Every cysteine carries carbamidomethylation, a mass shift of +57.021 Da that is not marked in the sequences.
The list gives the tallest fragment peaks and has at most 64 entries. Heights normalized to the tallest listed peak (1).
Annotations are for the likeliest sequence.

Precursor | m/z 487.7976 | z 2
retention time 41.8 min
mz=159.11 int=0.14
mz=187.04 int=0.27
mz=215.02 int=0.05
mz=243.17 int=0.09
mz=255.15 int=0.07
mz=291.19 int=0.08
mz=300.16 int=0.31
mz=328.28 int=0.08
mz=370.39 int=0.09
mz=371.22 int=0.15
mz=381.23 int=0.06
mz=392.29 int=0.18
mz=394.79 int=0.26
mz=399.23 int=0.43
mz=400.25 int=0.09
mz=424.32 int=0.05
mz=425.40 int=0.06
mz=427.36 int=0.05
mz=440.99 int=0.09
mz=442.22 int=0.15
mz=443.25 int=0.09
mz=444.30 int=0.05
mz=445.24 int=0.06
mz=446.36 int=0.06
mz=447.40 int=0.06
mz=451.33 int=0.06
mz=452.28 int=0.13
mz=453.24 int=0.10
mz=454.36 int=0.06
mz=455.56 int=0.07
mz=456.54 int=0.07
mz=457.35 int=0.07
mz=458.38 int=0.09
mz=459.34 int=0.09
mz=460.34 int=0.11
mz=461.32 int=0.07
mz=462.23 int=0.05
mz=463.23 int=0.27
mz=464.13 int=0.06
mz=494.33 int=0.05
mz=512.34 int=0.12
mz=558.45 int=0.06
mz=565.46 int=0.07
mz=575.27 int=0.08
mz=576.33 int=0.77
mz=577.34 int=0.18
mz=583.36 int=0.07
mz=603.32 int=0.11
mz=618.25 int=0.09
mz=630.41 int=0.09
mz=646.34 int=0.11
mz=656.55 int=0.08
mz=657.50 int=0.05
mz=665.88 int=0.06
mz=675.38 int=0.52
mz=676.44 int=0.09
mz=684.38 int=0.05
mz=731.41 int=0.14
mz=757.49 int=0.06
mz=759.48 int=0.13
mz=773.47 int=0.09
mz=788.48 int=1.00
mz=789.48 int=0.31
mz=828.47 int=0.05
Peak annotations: y3 = 291.19 | y4 = 392.29 | y5 = 463.23 | y6 = 576.33 | y7 = 675.38 | y8 = 788.48 | y8²⁺ = 394.79 | b2 = 187.04 | b3 = 300.16 | b4 = 399.23 | b5 = 512.34 | b6 = 583.36 | b7 = 684.38 | b9 = 828.47 | y5-H2O = 445.24 | b4-H2O = 381.23 | b5-H2O = 494.33 | b6-H2O = 565.46 | a2 = 159.11 | a4 = 371.22 | b4 13C = 400.25 | y5 13C = 464.13 | y6 13C = 577.34 | y7 13C = 676.44 | y8 13C = 789.48
Leading candidate: SVLVIATGSK
Confidence in the match: 99%
Modifications: none | Precursor error: -0.2 ppm | Explained intensity: 64% | Backbone bonds with an ion: 7 of 9 | From protein: Glucosamine-6-phosphate isomerase (TCDM_02681, V5BVI6) | Residues: 198-207 | Precursor neutral mass: 973.581 Da | Order taken from the database: S1-V2, G8-S9

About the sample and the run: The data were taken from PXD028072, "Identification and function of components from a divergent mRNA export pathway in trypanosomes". Source organism: Trypanosoma cruzi Dm28c. Experimental condition: strain: Dm28c; genotype: wild type. Proteolytic enzyme: trypsin. MS instrument: LTQ Orbitrap XL ETD. The fragment scans are low resolution (about ±0.5 m/z).